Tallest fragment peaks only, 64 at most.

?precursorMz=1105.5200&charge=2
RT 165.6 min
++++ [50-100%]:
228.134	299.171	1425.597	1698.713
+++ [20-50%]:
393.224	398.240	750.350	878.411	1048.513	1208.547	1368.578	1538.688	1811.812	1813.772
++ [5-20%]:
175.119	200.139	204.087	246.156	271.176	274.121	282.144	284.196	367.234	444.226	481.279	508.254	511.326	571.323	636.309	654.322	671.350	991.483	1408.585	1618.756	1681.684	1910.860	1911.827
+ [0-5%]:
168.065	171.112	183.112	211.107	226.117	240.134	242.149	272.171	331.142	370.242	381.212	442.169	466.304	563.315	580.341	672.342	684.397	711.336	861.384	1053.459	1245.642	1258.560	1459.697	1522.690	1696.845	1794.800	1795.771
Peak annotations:
175.119	y1 +R
246.156	y2 +A
393.224	y3 +F
508.254	y4 +D
636.309	y5 +Q
750.350	y6 +N
878.411	y7 +Q
1048.513	y9 +GL
1208.547	y10 +C(cam)
1368.578	y11 +C(cam)
1425.597	y12 +G
1538.688	y13 +L
1698.713	y14 +C(cam)
1811.812	y15 +L
1910.860	y16 +V
228.134	b2 +NL
299.171	b3 +A
398.240	b4 +V
511.326	b5 +L
671.350	b6 +C(cam)
1459.697	b13
861.384	y7-NH3
1408.585	y12-NH3
1681.684	y14-NH3
211.107	b2-NH3
282.144	b3-NH3
381.212	b4-NH3
654.322	b6-NH3
200.139	a2
271.176	a3
370.242	a4
171.112	internal AV
242.149	internal LQ
274.121	internal LC(cam)
284.196	internal LAV
331.142	internal C(cam)LG
444.226	internal AVLC(cam)
Leading candidate: NLAVLC(cam)LGC(cam)C(cam)GLQNQDFAR isolated at M+1
Confidence: strong
Close rivals: n/a
Modifications: carbamidomethylation on C6, carbamidomethylation on C9 and carbamidomethylation on C10
Chemical formula: C91H149N29O29S3
Explained intensity: 84%
Backbone bonds with an ion: 16 of 18
Protein: Condensin complex subunit 3 (NCAPG, Q9BPX3)
Location: 602-620
Species: Homo sapiens

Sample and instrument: Source species: Homo sapiens. The sample: strain: OVISE; material: cultured cells; genotype: ARID1A mutant with tet-inducible wild-type ARID1A; treatment: vehicle (DMSO); time: 96 h; medium: RPMI 1640 with 10% fetal calf serum. The proteins underwent trypsin digestion. Fragmentation = HCD.